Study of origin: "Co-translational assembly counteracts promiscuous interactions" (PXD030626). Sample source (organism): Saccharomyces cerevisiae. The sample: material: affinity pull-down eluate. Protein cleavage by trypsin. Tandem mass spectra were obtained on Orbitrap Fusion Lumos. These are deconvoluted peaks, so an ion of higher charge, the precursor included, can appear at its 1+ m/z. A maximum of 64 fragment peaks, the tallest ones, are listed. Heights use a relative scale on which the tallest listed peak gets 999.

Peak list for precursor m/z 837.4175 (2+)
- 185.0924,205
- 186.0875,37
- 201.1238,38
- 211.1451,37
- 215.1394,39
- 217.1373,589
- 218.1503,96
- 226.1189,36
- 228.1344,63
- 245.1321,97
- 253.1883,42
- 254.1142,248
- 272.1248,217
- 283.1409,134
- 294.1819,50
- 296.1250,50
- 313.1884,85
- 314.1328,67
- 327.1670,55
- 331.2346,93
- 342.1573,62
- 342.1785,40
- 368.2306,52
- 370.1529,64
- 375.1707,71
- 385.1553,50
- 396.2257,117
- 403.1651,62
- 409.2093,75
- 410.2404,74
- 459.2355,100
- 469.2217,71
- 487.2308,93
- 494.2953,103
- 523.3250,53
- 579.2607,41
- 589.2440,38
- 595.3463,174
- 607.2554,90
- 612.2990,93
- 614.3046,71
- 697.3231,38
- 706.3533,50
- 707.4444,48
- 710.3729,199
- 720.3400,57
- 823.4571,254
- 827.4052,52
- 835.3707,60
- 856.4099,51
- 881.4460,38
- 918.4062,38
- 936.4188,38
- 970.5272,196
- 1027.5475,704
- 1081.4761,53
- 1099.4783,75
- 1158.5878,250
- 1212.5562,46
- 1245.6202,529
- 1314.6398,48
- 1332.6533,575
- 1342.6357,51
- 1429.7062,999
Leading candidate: MIPSSMGFIDTYLAK
Assignment confidence: firm, 99%
Elemental formula: C76H120N16O22S2; Calculated mass: 1672.8205 Da; Precursor mass error: -0.0 ppm; Matched intensity: 71%; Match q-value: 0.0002; Protein match: RNA polymerase I-specific transcription initiation factor RRN3 (RRN3, P36070); Species: Saccharomyces cerevisiae; Residues whose order the peaks leave open: M1-I2, A14-K15
Identified fragments:
- 185.0924,205 = internal PS
- 186.0875,37 = n/a
- 201.1238,38 = y2-NH3+
- 211.1451,37 = internal IP
- 215.1394,39 = n/a
- 217.1373,589 = a2+
- 218.1503,96 = y2+
- 226.1189,36 = n/a
- 228.1344,63 = n/a
- 245.1321,97 = b2+
- 253.1883,42 = n/a
- 254.1142,248 = internal PSS-H2O
- 272.1248,217 = internal PSS
- 283.1409,134 = n/a
- 294.1819,50 = n/a
- 296.1250,50 = n/a
- 313.1884,85 = n/a
- 314.1328,67 = n/a
- 327.1670,55 = n/a
- 331.2346,93 = y3+
- 342.1573,62 = n/a
- 342.1785,40 = n/a
- 368.2306,52 = n/a
- 370.1529,64 = n/a
- 375.1707,71 = n/a
- 385.1553,50 = n/a
- 396.2257,117 = n/a
- 403.1651,62 = internal PSSM
- 409.2093,75 = n/a
- 410.2404,74 = n/a
- 459.2355,100 = n/a
- 469.2217,71 = n/a
- 487.2308,93 = n/a
- 494.2953,103 = y4+
- 523.3250,53 = n/a
- 579.2607,41 = n/a
- 589.2440,38 = n/a
- 595.3463,174 = y5+
- 607.2554,90 = internal PSSMGF
- 612.2990,93 = n/a
- 614.3046,71 = y11-H2O++
- 697.3231,38 = n/a
- 706.3533,50 = y13-H2O++
- 707.4444,48 = n/a
- 710.3729,199 = y6+
- 720.3400,57 = n/a
- 823.4571,254 = y7+
- 827.4052,52 = n/a
- 835.3707,60 = n/a
- 856.4099,51 = n/a
- 881.4460,38 = n/a
- 918.4062,38 = n/a
- 936.4188,38 = n/a
- 970.5272,196 = y8+
- 1027.5475,704 = y9+
- 1081.4761,53 = n/a
- 1099.4783,75 = n/a
- 1158.5878,250 = y10+
- 1212.5562,46 = n/a
- 1245.6202,529 = y11+
- 1314.6398,48 = y12-H2O+
- 1332.6533,575 = y12+
- 1342.6357,51 = n/a
- 1429.7062,999 = y13+